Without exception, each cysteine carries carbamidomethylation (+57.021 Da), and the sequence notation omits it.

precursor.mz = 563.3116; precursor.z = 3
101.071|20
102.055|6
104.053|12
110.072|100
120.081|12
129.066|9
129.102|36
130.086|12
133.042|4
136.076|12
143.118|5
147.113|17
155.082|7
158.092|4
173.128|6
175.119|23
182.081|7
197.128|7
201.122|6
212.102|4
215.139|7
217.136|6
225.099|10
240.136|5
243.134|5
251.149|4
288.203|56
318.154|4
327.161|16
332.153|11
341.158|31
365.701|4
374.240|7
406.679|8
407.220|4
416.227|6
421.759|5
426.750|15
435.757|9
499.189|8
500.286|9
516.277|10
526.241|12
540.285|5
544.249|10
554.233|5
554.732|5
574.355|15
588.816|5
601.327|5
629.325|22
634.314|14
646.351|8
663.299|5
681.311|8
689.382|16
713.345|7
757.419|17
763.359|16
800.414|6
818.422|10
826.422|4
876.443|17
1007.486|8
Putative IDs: {"TRELEKLEN[+0.9840]SLGGIK": "99%"}
Elemental formula: C72H126N20O26
Matched intensity: 26%
Bonds covered: 8 of 14
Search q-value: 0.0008
Measured neutral mass: 1686.913 Da
Order taken from the database: T1-L4, S10-L11, G12-I14
Annotated peaks: 129.102 y1-H2O | 629.325 b5 | 757.419 b6 | 147.113 y1 | 689.382 y7 | 574.355 y6 | 426.750 b7-H2O^2+ | 130.086 y1-NH3 | 818.422 y8 | 435.757 b7^2+ | 500.286 b4 | 374.240 y4 | 102.055 imm(E) | 800.414 y8-H2O | 601.327 a5

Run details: Digested with trypsin. Fragmentation was carried out by HCD, with Q Exactive HF as the instrument.